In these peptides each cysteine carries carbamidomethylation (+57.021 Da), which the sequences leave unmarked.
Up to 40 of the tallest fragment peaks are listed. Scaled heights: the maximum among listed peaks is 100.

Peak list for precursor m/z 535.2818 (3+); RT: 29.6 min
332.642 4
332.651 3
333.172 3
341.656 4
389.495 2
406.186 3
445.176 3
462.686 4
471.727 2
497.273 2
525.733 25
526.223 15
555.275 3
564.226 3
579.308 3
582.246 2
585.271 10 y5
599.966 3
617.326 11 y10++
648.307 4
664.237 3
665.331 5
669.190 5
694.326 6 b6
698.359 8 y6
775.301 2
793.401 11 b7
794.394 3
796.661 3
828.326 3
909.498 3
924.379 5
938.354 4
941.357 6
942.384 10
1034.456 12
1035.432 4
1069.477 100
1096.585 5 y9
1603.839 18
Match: DVGVHWVILGHSER
Confidence: 0.90
Modifications: none | Theoretical neutral mass: 1602.8267 Da | Explained intensity: 15% | Bond coverage: 6 of 13 | Precursor neutral mass: 1602.824 Da | Residues whose order the peaks leave open: D1-V4, G10-R14

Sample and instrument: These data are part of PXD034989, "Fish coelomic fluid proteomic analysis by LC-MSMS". Experimental condition: organism: Oncorhynchus mykiss. Enzyme used for proteolysis: trypsin. Data were collected on timsTOF Pro.